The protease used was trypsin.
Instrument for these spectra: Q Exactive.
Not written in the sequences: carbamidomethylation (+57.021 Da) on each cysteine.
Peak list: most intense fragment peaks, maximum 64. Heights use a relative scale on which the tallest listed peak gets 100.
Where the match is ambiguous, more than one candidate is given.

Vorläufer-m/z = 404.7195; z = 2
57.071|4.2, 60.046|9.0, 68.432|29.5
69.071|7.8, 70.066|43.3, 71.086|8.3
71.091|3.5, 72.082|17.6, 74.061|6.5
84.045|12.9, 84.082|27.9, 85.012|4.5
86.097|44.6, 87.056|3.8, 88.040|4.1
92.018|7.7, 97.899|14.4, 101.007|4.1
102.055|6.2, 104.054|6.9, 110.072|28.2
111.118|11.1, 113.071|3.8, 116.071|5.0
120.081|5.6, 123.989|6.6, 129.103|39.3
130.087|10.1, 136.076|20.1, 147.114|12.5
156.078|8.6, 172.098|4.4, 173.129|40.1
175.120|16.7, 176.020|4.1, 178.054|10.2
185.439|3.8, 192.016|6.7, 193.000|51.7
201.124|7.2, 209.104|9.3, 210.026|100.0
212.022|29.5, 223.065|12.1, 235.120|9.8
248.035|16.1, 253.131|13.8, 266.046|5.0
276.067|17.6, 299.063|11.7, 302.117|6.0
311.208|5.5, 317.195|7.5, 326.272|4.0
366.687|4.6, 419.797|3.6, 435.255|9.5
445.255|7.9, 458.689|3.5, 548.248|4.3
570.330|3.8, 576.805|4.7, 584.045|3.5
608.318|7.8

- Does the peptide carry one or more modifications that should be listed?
  No modification to report.

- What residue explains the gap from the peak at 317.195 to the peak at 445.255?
  A residue mass of 128.059, that of glutamine (Q), matches the observed gap of 128.060.

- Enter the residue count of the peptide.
  A total of 7 residues.

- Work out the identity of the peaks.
  175.120 -> y1 | 317.195 -> y3 | 445.255 -> y4 | 608.318 -> y5 | 201.124 -> b2 | 173.129 -> a2 | 60.046 -> immonium S | 84.045 -> immonium Q-NH3 | 86.097 -> immonium L/I | 136.076 -> immonium Y

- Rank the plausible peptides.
  SLYQAAR
Probability correct: 0.90
Lower-ranked matches: none close

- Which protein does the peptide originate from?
  Small ribosomal subunit protein mL104 (rPPR9) (PNM1, Q9FME4), residues 366 to 372; number of other genes with the same peptide: 1.

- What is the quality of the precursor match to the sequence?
  Expected m/z 404.7192; deviation +0.7 ppm.